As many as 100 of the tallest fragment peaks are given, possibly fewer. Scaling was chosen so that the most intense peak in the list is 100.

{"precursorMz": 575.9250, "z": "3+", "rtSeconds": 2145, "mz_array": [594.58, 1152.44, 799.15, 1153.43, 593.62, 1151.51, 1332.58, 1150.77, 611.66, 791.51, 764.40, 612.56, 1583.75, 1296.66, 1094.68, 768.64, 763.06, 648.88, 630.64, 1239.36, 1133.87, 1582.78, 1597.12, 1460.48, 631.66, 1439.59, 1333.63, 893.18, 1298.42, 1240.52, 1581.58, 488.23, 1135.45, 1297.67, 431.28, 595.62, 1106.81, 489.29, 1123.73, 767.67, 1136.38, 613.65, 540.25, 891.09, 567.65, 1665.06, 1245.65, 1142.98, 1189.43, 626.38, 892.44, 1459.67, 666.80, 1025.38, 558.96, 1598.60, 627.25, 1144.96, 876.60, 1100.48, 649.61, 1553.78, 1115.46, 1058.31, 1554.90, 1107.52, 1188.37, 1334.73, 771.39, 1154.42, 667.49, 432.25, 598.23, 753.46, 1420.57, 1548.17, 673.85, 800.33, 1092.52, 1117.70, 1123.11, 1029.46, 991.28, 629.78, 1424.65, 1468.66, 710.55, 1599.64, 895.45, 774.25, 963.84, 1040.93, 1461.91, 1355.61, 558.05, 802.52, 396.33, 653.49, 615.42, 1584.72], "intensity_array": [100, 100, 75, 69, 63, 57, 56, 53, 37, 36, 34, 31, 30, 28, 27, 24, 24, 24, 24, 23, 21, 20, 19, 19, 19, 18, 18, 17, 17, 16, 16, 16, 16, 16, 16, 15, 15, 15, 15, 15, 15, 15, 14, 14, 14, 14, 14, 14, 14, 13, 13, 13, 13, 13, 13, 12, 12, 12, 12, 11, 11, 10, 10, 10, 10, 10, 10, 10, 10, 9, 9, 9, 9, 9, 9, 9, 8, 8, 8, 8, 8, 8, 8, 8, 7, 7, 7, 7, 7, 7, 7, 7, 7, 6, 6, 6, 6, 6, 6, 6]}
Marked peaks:
c4+ 396.33
z3+ 431.28
z4+ 488.23
c6+ 540.25
z10++ 594.58
c13++ 648.88
c8+ 764.40
z14++ 791.51
c15++ 799.15
c9+ 892.44
z9+ 1100.48
c11+ 1152.44
c13+ 1296.66
c14+ 1459.67
z14+ 1581.58
Putative peptide: AGYSSGSHQYPSGYHK, 99%
Modifications: none
Elemental formula: C76H104N22O25
Calculated monoisotopic mass: 1724.7543 Da
Mass error: -0.7 ppm
Matched intensity: 27%
Bond coverage: 11 of 15
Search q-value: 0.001
From protein: Serine/threonine-protein kinase PAK 5 (Pak5, Q8C015)
Protein's organism: Mus musculus
Residues the ladder does not order: A1-G2, Y3-S4, S5-G6, Y10-P11

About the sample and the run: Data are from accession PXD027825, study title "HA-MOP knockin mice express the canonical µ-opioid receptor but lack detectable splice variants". The sample was taken from Mus musculus. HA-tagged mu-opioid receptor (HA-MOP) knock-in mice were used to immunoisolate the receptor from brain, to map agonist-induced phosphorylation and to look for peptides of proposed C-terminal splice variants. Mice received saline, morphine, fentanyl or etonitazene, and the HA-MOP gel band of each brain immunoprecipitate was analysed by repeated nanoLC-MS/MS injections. Sample details: material: brain HA immunoprecipitate, HA-MOP gel band; genotype: HA-MOP knock-in (HA-tagged Oprm1); treatment: etonitazene; dose: 30 µg/kg i.p; time: 30 min; extract: anti-HA immunoprecipitation, in-gel tryptic digest. Proteins were subjected to digestion with trypsin. For these measurements the instrument was LTQ Orbitrap Velos and fragmentation was done by ETD. Fragment masses are of low resolution, good to about 0.5 m/z.